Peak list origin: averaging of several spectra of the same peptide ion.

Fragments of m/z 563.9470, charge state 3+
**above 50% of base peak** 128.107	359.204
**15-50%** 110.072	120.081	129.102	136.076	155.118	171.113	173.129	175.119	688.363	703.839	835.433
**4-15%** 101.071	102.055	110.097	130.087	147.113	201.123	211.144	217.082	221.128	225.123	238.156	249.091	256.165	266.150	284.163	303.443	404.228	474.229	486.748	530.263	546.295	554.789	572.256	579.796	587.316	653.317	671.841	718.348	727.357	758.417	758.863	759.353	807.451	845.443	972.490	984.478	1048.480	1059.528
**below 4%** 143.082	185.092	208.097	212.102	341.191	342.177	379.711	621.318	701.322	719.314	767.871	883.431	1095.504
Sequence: (+42.01)-LQTM(+15.99)VSHFTIDPSR
Confidence: firm
Alternative assignments: none
Modifications: acetylation on the N-terminus and oxidation on M4
Chemical formula: C73H116N20O24S
Calculated mass: 1688.8192 Da
Intensity explained: 64%
Protein: Universal stress protein UP12 (uspG, P39177)
Protein positions: 70-83
Annotation: imm. Q = 101.071; imm. H = 110.072; imm. F = 120.081; a1 = 128.107; y1 = 175.119; PS internal = 185.092; TM(+15.99) internal = 249.091; a2 = 256.165; b2-H2O = 266.150; b2 = 284.163; y3-H2O = 341.191; y3-NH3 = 342.177; y3 = 359.204; y4 = 474.229; y8^2 = 486.748; y9^2 = 530.263; y10^2 = 579.796; y5 = 587.316; y11-CH4SO^2 = 621.318; y11^2 = 653.317; y12-CH4SO^2 = 671.841; y6 = 688.363; b6-NH3 = 701.322; y12^2 = 703.839; b6 = 718.348; y13-H2O^2 = 758.863; y13-NH3^2 = 759.353; y13^2 = 767.871; y7 = 835.433; y8 = 972.490; y9 = 1059.528

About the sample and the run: Sample origin: Escherichia coli. Fragmentation = HCD.